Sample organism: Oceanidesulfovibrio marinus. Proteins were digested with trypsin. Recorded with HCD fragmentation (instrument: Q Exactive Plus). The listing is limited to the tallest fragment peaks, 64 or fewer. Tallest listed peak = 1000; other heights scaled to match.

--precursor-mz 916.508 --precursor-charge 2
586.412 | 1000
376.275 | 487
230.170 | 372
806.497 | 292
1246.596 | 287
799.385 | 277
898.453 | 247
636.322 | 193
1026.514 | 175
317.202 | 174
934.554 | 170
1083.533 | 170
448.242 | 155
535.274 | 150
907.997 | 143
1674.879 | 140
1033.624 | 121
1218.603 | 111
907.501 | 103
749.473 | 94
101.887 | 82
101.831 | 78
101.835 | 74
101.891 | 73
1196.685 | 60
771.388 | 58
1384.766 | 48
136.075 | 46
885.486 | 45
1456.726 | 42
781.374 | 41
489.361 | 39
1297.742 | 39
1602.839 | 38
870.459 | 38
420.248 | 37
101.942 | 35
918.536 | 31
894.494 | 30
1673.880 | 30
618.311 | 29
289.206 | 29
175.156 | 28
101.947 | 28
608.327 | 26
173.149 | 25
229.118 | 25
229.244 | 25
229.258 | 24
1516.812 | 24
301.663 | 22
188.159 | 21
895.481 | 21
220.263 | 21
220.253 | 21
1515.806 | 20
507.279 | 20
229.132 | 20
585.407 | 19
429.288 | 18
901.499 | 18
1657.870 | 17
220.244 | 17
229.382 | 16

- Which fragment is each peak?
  {"136.075": "imm Y", "230.170": "tag ion", "289.206": "a1", "317.202": "b1", "376.275": "y1", "420.248": "a2", "448.242": "b2", "489.361": "y2", "507.279": "a3", "535.274": "b3", "586.412": "y3", "608.327": "a4", "618.311": "b4-H2O", "636.322": "b4", "749.473": "y4", "771.388": "a5", "781.374": "b5-H2O", "799.385": "b5", "806.497": "y5", "870.459": "a6", "898.453": "b6", "907.501": "p-H2O²⁺", "907.997": "p-NH3²⁺", "934.554": "y6", "1026.514": "b7", "1033.624": "y7", "1083.533": "b8", "1196.685": "y8", "1218.603": "a9", "1246.596": "b9", "1297.742": "y9", "1384.766": "y10", "1456.726": "b11", "1515.806": "y11", "1516.812": "y11+i"}

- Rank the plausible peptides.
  {"(tmt)-SMSTYVQGYPLK(tmt)": "near certain"}

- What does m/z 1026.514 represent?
  The identity of the m/z 1026.514 peak is b7: the first 7 residues (SMSTYVQ), charge 1+.

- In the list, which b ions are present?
  b1, b2, b3, b4, b5, b6, b7, b8, b9 and b11.